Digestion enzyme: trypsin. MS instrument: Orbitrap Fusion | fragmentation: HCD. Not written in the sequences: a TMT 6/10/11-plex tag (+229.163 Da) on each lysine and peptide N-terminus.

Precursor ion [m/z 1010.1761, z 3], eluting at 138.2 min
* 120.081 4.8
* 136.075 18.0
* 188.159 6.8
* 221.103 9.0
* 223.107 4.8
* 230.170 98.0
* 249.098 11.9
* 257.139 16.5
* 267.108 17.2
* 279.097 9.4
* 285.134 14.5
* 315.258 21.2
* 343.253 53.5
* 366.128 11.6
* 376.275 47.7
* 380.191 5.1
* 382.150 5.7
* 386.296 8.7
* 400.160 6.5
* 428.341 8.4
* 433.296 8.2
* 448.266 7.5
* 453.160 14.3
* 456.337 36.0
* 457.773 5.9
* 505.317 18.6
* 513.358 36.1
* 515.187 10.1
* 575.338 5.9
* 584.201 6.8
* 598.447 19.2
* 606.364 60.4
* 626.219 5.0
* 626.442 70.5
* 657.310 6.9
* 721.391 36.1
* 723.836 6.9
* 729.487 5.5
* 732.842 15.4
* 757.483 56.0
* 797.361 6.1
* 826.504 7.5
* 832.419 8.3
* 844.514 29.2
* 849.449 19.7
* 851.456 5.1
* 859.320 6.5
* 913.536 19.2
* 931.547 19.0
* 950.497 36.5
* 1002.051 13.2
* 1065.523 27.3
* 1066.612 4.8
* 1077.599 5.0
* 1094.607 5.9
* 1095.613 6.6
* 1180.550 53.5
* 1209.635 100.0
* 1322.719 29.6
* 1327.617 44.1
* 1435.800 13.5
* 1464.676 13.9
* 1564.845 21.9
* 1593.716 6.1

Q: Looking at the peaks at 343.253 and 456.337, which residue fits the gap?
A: The gap equals 113.084 and corresponds to leucine or isoleucine (L/I), which has a residue mass of 113.084.

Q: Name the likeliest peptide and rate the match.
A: LIGIMSSYDLLEHFDDTQDTEK (0.99)

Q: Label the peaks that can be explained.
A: immonium F at 120.081 | immonium Y at 136.075 | intact tag at 230.170 | internal EH-H2O at 249.098 | internal HF-CO at 257.139 | internal EH at 267.108 | internal YD at 279.097 | internal HF at 285.134 | a(1)+ at 315.258 | b(1)+ at 343.253 | internal SYD at 366.128 | y(1)+ at 376.275 | internal LEH at 380.191 | internal HFD at 400.160 | a(2)+ at 428.341 | internal SSYD at 453.160 | b(2)+ at 456.337 | y(2)+ at 505.317 | b(3)+ at 513.358 | internal HFDD at 515.187 | a(4)+ at 598.447 | y(3)+ at 606.364 | b(4)+ at 626.442 | y(4)+ at 721.391 | y(10)-H2O++ at 723.836 | a(5)+ at 729.487 | y(10)++ at 732.842 | b(5)+ at 757.483 | y(11)++ at 797.361 | b(6)-H2O+ at 826.504 | y(5)-NH3+ at 832.419 | b(6)+ at 844.514 | y(5)+ at 849.449 | b(13)++ at 851.456 | b(7)-H2O+ at 913.536 | b(7)+ at 931.547 | y(6)+ at 950.497 | y(7)+ at 1065.523 | a(8)+ at 1066.612 | b(8)+ at 1094.607 | b(8)+ isotope at 1095.613 | y(8)+ at 1180.550 | b(9)+ at 1209.635 | b(10)+ at 1322.719 | y(9)+ at 1327.617 | b(11)+ at 1435.800 | y(10)+ at 1464.676 | b(12)+ at 1564.845 | y(11)+ at 1593.716

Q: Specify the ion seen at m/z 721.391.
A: m/z 721.391 is assigned as y(4)+, that is, the last 4 residues (DTEK), charge 1+.

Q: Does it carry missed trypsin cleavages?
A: No missed sites.